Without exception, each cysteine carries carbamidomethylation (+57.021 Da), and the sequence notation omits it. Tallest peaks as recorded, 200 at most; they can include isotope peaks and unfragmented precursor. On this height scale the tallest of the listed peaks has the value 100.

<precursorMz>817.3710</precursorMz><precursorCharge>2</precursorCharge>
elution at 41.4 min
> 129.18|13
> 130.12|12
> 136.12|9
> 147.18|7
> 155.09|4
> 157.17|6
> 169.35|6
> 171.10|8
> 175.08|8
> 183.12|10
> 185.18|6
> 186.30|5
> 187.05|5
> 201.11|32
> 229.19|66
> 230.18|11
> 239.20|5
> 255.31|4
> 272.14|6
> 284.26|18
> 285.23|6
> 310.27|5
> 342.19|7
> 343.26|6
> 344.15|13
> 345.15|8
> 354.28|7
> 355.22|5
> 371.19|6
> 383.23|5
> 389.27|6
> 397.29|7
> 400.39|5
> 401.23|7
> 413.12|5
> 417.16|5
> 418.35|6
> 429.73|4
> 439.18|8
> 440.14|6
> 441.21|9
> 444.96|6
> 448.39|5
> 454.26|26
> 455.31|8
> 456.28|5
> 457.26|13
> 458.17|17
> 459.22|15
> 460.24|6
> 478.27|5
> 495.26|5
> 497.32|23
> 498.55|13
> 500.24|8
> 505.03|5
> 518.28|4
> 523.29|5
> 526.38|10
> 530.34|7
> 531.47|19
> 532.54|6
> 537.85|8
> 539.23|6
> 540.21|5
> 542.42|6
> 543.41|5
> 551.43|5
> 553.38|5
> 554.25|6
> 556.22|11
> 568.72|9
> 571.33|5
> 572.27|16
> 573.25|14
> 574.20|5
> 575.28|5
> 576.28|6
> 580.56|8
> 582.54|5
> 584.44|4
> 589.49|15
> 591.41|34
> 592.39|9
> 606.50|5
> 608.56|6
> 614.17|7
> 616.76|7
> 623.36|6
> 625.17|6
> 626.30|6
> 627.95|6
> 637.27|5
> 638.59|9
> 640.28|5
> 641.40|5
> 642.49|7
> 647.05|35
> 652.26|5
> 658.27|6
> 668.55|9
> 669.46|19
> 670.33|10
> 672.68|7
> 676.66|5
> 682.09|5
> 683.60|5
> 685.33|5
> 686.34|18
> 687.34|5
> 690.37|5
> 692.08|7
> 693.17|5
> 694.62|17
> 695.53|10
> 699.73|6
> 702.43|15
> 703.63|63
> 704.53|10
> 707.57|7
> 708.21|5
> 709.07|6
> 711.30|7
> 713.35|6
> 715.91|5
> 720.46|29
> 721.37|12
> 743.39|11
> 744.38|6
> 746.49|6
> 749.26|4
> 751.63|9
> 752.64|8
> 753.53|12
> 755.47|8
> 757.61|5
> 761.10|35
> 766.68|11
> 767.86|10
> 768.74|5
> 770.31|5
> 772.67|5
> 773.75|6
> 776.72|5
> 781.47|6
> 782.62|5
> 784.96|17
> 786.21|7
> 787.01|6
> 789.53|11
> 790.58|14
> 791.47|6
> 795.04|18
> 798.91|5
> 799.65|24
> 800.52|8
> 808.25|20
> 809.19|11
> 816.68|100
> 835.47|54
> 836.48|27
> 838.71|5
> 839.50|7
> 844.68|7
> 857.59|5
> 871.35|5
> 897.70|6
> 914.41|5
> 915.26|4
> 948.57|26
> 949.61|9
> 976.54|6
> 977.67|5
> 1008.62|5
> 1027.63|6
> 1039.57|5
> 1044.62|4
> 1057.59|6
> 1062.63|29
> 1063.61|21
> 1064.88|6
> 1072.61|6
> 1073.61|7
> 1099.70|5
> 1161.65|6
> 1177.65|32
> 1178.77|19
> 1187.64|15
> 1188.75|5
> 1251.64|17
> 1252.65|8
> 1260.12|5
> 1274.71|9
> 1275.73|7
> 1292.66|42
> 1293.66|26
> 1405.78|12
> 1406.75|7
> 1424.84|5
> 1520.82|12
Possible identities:
1) IDLDDNIDEHGSYK (confidence 99%)
Modified residues: none | Mass error: +0.4 ppm | Share of listed intensity explained: 39% | Backbone bonds with an ion: 13 of 13 | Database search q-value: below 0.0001 | Organism: Toxoplasma gondii | Precursor neutral mass: 1632.727 Da
Assignments: b2 = 229.19; y12^2+ = 703.63; y7 = 835.47; y11 = 1292.66; y11^2+ = 647.05; y13^2+ = 761.10; y5 = 591.41; a2 = 201.11; y10 = 1177.65; y9 = 1062.63; y6 = 720.46; y7 isotope = 836.48; y4 = 454.26; y11 isotope = 1293.66; y8 = 948.57; y9 isotope = 1063.61; b6-NH3 = 669.46; y10 isotope = 1178.77; b6 = 686.34; b5 = 572.27; y6-H2O = 702.43; y10^2+ = 589.49; b4 = 457.26; y1-H2O = 129.18; y13 = 1520.82; y12 = 1405.78; y6 isotope = 721.37; b6-NH3 isotope = 670.33; y5 isotope = 592.39; Y immonium = 136.12; y8 isotope = 949.61; y4 isotope = 455.31; y12 isotope = 1406.75; y1 = 147.18; y3 = 397.29; b7-H2O = 781.47; y2 = 310.27; b6 isotope = 687.34; y9-H2O = 1044.62

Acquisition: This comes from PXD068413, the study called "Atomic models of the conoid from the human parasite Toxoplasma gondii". Derived from Toxoplasma gondii. Enzymatic digestion was performed using trypsin. MS used: Orbitrap Eclipse. Fragment masses are of low resolution, good to about 0.5 m/z.